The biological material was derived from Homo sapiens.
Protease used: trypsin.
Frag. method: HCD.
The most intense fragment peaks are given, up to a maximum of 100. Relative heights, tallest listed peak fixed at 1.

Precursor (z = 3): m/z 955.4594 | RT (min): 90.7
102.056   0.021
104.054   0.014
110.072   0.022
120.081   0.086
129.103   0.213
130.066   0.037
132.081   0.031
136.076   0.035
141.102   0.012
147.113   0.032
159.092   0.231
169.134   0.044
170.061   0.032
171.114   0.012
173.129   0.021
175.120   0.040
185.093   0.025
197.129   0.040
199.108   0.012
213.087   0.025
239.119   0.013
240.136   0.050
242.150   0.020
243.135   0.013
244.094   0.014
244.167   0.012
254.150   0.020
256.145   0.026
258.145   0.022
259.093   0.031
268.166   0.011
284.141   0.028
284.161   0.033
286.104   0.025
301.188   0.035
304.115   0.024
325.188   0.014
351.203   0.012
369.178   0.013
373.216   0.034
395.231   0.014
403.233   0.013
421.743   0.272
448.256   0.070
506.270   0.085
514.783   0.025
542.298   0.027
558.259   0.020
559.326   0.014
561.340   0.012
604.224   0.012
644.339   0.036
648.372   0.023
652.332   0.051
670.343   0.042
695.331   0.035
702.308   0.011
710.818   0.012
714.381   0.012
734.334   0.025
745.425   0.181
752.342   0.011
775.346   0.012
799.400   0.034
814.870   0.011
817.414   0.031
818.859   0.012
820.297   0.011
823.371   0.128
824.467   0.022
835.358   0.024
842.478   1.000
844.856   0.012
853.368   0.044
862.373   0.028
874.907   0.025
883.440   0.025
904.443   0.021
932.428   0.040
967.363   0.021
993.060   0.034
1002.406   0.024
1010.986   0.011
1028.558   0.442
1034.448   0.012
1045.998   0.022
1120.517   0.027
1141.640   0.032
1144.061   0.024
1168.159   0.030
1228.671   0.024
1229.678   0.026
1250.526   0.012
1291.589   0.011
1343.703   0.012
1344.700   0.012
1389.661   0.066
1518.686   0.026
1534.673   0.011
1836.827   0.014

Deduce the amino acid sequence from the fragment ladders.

The precursor's neutral mass is 2863.356 Da, given m/z 955.4594 and charge 3+.

y-ion series, C-terminus onward, starting at 19.018 (water plus a proton):
y1 147.113: +128.095 = K
y2 244.167: +97.054 = P
y3 301.188: +57.021 = G
y4 448.256: +147.068 = F
y5 561.340: +113.084 = L/I
y6 648.372: +87.032 = S
y7 745.425: +97.053 = P
y8 842.478: +97.053 = P
y9 1028.558: +186.080 = W
y10 1141.640: +113.082 = L/I
y11 1228.671: +87.031 = S
y12 1343.703: +115.032 = D
From: last y ion; to: whole peptide (MH+); difference: 1520.66 = residues not identified by this step

b series (read from the N-terminus; start 1.007, a proton):
b2 259.093: +258.086 = perhaps E + E
b(n) 670.343: +411.250 = residues not identified by this step
b(n) 817.414: +147.071 = F
b(n) 904.443: +87.029 = S
b(n) 1120.517: +216.074 = possibly D + T, or E + S
b(n) 1291.589: +171.072 = possibly G + N
b(n) 1836.827: +545.238 = residues not identified by this step

Across the two ladders, b 1291.589 to the complement of y 1343.703: 230.08 = possibly E + T

That gives <gap 258.086><gap 411.250>FS<gap 216.074><gap 171.072><gap 230.08>DSLWPPSLFGPK; these steps do not settle the rest. Read L as L or I.

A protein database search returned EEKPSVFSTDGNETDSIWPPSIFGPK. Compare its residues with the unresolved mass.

258.086 Da is EE, whose residues add up to 258.085.
411.250 Da is KPSV, whose residues add up to 411.248.
216.074 Da is TD, whose residues add up to 216.075.
171.072 Da is GN, whose residues add up to 171.064.
230.08 Da is ET, whose residues add up to 230.090.
Calculated mass 2863.355 Da; observed 2863.356 Da.

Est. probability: 0.99
Peak assignments:
  102.056 a1
  120.081 imm F
  129.103 y1-H2O
  147.113 y1
  159.092 imm W
  185.093 b3-H2O²⁺
  240.136 int. EK-H2O
  244.094 int. NE
  244.167 y2
  256.145 int. WP-CO
  258.145 int. EK
  259.093 b2
  284.141 int. WP
  284.161 y3-NH3
  286.104 int. STD-H2O
  301.188 y3
  304.115 int. STD
  369.178 b3-H2O
  373.216 y7²⁺
  395.231 int. PPSI
  421.743 y8²⁺
  448.256 y4
  506.270 y9-NH3²⁺
  514.783 y9²⁺
  542.298 int. PPSIF
  561.340 y5
  648.372 y6
  652.332 b6-H2O
  670.343 b6
  702.308 b13-NH3²⁺
  710.818 b13²⁺
  745.425 y7
  752.342 b14-H2O²⁺
  799.400 b7-H2O
  817.414 b7
  818.859 b15²⁺
  824.467 y8-H2O
  842.478 y8
  853.368 b16-H2O²⁺
  862.373 b16²⁺
  904.443 b8
  1028.558 y9
  1120.517 b10
  1141.640 y10
  1228.671 y11
  1229.678 y11 13C
  1291.589 b12
  1343.703 y12
  1344.700 y12 13C
  1836.827 b17